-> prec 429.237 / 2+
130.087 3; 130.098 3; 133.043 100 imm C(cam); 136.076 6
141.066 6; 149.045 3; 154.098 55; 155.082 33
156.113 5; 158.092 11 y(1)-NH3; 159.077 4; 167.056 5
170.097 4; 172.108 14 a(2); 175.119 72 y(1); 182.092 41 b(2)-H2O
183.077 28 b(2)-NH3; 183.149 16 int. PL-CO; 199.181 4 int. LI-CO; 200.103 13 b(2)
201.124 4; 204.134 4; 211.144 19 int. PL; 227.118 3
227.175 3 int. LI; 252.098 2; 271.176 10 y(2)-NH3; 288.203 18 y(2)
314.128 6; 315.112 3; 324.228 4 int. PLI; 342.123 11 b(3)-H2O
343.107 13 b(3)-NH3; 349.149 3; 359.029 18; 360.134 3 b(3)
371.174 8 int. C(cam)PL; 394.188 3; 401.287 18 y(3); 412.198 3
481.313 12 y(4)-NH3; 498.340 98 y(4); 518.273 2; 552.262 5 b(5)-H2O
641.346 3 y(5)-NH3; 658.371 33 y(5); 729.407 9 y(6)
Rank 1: QAC(cam)PLIR
Estimated probability: 99%
Also possible: -
Cleavages seen: 6 of 6; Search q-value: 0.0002; Precursor neutral mass: 856.459 Da; Order not shown by the fragments: none

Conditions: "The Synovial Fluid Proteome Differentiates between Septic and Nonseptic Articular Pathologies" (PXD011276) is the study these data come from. Sample source (organism): Equus caballus. Experimental condition: material: synovial fluid; health: osteochondrosis; extract: ProteoMiner low-abundance protein enrichment, on-bead tryptic digest. enzyme=trypsin. Which instrument? Q Exactive.